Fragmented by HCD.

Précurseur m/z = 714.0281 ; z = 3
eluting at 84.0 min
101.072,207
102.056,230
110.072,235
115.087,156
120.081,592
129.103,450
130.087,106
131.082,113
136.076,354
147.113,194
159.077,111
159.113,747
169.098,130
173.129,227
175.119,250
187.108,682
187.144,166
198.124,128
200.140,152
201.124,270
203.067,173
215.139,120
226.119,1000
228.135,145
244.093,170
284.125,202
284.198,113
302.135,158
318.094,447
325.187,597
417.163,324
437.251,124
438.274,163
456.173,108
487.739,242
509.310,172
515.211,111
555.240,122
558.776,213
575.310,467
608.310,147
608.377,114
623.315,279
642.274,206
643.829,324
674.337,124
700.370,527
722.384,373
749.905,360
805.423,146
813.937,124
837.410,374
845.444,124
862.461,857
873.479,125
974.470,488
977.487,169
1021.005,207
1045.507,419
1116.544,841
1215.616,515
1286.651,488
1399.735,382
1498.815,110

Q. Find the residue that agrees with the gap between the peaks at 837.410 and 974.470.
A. The gap amounts to 137.060; the matching residue is histidine (H) at residue mass 137.059.

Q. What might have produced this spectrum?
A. VSDDPQVLAVAAHDVGEYVR (almost certain)

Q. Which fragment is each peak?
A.
226.119  internal PQ
862.461  y16(2+)
1116.544  y10
159.113  a2
187.108  b2
325.187  internal PQV
700.370  y13(2+)
1215.616  y11
974.470  y8
1286.651  y12
318.094  internal SDD
1045.507  y9
1399.735  y13
837.410  y7
722.384  y6
749.905  y14(2+)
136.076  Imm-Y
643.829  y12(2+)
417.163  b4
623.315  y5
175.119  y1
487.739  y8(2+)
110.072  Imm-H
102.056  Imm-E
558.776  y10(2+)
101.072  Imm-Q
1021.005  y19(2+)
642.274  b6
284.125  b3-18
203.067  internal SD
509.310  internal PQVLA
977.487  y18(2+)
438.274  internal PQVL
302.135  b3
200.140  internal QV-28
608.310  y11(2+)
805.423  y15-17(2+)
228.135  internal QV
169.098  b2-18
198.124  internal PQ-28
437.251  y3
813.937  y15(2+)
608.377  internal PQVLAV
284.198  internal VLA
1498.815  y14
456.173  internal DDPQ

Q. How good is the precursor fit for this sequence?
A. Computed m/z 714.0272, giving +1.3 ppm error.

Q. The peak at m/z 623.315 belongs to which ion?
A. The annotation at m/z 623.315 is y5, which stands for the last 5 residues (GEYVR), charge 1+.

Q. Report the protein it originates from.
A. V-type proton ATPase subunit H (ATP6V1H, Q9UI12), residues 400 to 419.